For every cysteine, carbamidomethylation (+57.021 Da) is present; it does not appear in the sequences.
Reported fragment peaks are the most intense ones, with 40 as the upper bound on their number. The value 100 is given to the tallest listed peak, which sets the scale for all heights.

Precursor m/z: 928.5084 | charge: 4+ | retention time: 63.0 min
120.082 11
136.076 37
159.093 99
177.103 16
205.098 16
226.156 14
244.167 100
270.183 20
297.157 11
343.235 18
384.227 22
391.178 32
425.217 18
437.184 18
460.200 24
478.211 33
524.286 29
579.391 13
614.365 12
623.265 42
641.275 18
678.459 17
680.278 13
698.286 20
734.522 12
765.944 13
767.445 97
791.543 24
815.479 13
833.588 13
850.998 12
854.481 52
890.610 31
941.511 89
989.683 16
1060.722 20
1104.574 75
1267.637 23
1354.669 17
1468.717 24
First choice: GFWSYGPVILVVLVVAVVASSVNSYYSSPAQQVPK
Conf.: good
Explained intensity: 81% | Bonds covered: 13 of 34 | Taxon: Homo sapiens | Observed mass: 3710.004 Da
Identified fragments:
* 244.167 = y2
* 159.093 = Imm-W
* 767.445 = y7
* 941.511 = y9
* 1104.574 = y10
* 854.481 = y8
* 623.265 = b5-H2O
* 136.076 = Imm-Y
* 478.211 = b4
* 391.178 = b3
* 524.286 = PAQQV internal
* 1468.717 = y13
* 460.200 = b4-H2O
* 1267.637 = y11
* 384.227 = y7 2+
* 270.183 = VVA internal
* 343.235 = y3
* 425.217 = PAQQ internal
* 437.184 = WSY internal
* 641.275 = b5
* 1354.669 = y12
* 177.103 = a2
* 205.098 = b2
* 226.156 = y2-H2O
* 297.157 = PAQ internal
* 120.082 = Imm-F

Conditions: Organism: Homo sapiens. Cleaved with trypsin. Fragmentation was carried out by HCD.